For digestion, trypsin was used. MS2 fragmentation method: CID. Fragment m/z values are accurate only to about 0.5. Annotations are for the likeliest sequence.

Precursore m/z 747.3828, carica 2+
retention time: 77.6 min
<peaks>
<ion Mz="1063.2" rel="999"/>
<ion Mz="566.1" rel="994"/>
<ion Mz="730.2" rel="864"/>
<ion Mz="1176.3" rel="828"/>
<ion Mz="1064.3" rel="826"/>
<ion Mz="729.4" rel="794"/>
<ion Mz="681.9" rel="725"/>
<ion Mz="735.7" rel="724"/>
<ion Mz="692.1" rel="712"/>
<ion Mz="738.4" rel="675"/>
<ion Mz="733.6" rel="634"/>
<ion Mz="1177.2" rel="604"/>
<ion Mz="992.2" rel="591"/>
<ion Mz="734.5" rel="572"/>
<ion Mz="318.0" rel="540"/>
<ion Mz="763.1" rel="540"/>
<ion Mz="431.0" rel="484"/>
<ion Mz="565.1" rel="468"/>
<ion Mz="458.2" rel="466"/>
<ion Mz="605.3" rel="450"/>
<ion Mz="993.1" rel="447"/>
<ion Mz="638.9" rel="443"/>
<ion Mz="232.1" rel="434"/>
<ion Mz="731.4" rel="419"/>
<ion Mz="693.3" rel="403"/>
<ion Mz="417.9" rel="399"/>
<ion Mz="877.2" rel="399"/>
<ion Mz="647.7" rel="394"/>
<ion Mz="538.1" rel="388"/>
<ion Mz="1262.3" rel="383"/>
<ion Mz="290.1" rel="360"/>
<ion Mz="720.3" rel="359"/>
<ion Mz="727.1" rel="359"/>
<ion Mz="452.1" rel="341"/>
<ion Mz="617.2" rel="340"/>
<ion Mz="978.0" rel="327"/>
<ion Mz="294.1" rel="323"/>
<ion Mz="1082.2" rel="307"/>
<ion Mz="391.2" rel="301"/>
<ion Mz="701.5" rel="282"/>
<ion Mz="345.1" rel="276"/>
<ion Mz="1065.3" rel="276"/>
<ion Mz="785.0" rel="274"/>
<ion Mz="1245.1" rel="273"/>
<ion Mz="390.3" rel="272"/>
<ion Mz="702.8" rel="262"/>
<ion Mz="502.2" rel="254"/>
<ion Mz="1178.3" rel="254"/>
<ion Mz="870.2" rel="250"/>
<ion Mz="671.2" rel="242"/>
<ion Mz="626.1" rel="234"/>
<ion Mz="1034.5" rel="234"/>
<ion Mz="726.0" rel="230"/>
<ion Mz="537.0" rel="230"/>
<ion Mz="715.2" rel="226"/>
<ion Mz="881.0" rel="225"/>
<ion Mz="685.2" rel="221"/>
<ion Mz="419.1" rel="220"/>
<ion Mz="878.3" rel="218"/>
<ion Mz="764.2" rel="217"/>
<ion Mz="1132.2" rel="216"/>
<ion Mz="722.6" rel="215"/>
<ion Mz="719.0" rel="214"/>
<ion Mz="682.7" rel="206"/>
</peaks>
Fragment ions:
  232.1 y2
  345.1 y3
  458.2 y4
  605.3 y5
  692.1 y6
  763.1 y7
  877.2 y8
  992.2 y9
  1063.2 y10
  1176.3 y11
  681.9 y12(2+)
  318.0 b2
  431.0 b3
  502.2 b4
  617.2 b5
  1262.3 b11
  1132.2 b10-17
  290.1 a2
  738.4 precursor-18(2+)
  693.3 y6 iso1
  764.2 y7 iso1
  878.3 y8 iso1
  993.1 y9 iso1
  1064.3 y10 iso1
  1177.2 y11 iso1
Top hit: MWLADNASFLLGR
Estimated confidence: near certain, 99%
Formula: C68H104N18O18S; Precursor mass error: +0.9 ppm; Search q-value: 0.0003; Residues whose order the peaks leave open: G12-R13